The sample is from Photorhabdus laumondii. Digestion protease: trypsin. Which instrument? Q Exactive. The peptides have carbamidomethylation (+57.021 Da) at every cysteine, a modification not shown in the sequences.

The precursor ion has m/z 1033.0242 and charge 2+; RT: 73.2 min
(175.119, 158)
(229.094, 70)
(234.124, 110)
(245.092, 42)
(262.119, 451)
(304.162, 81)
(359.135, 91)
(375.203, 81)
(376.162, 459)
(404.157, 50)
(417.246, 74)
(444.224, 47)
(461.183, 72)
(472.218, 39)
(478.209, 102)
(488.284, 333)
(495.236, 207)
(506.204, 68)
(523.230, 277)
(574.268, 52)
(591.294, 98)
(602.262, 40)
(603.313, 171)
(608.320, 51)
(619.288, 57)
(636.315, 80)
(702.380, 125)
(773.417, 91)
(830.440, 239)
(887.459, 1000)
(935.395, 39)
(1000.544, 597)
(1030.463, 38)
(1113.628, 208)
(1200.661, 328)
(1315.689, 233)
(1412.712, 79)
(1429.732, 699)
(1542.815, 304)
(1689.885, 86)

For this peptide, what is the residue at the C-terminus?
Arginine, written R.

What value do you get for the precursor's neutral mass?
Evaluating 2 × (m/z − 1.00728) gives 2064.034 Da.

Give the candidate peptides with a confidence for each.
FNNFINDSLLGGAVDALER, probability 99%

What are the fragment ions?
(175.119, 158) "y1"
(229.094, 70) "internal-NN"
(234.124, 110) "a2"
(245.092, 42) "b2-NH3"
(262.119, 451) "b2"
(304.162, 81) "y2"
(359.135, 91) "b3-NH3"
(375.203, 81) "internal-NFI"
(376.162, 459) "b3"
(404.157, 50) "none"
(417.246, 74) "y3"
(444.224, 47) "none"
(461.183, 72) "none"
(472.218, 39) "none"
(478.209, 102) "none"
(488.284, 333) "y4"
(495.236, 207) "a4"
(506.204, 68) "b4-NH3"
(523.230, 277) "b4"
(574.268, 52) "none"
(591.294, 98) "none"
(602.262, 40) "none"
(603.313, 171) "y5"
(608.320, 51) "a5"
(619.288, 57) "b5-NH3"
(636.315, 80) "b5"
(702.380, 125) "y6"
(773.417, 91) "y7"
(830.440, 239) "y8"
(887.459, 1000) "y9"
(935.395, 39) "b8-NH3"
(1000.544, 597) "y10"
(1030.463, 38) "none"
(1113.628, 208) "y11"
(1200.661, 328) "y12"
(1315.689, 233) "y13"
(1412.712, 79) "y14-NH3"
(1429.732, 699) "y14"
(1542.815, 304) "y15"
(1689.885, 86) "y16"

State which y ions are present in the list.
y1, y2, y3, y4, y5, y6, y7, y8, y9, y10, y11, y12, y13, y14, y15 and y16.

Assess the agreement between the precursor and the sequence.
By calculation the m/z is 1033.0211, which means an error of +3.0 ppm.

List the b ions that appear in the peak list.
b2, b3, b4 and b5.